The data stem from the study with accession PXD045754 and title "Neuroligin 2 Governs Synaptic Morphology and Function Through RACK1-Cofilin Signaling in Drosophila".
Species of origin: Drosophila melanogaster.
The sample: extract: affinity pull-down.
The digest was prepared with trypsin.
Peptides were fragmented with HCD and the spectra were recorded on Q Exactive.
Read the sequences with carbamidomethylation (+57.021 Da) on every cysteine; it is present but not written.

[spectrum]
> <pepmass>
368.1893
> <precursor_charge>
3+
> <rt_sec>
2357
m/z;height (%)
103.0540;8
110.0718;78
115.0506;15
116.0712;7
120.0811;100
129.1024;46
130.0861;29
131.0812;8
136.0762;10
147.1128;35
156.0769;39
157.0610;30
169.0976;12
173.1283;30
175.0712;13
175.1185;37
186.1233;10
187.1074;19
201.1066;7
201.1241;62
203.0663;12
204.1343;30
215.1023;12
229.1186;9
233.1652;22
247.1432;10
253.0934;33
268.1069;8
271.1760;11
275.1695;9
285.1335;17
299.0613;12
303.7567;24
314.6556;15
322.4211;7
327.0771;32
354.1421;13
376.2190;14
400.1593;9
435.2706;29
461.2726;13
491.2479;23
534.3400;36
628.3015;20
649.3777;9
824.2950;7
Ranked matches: {"VDLFHDTAGK": "almost certain, 99%"}
Calculated mass: 1101.5455 Da
Error: +0.5 ppm
Share of listed intensity explained: 45%
Backbone bonds with an ion: 7 of 9
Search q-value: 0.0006
Protein: V-type proton ATPase subunit H (VhaSFD, Q9V3J1)
Location: 105-114
Precursor neutral mass: 1101.546 Da
Fragment matches: immonium H at 110.07; immonium F at 120.08; y1-H2O at 129.10; y1-NH3 at 130.09; y1 at 147.11; y2-H2O at 186.12; a2 at 187.11; y2 at 204.13; b2 at 215.10; y3 at 275.17; y6^2 at 314.66; internal HDT at 354.14; y4 at 376.22; internal FHD at 400.16; y5 at 491.25; y6 at 628.30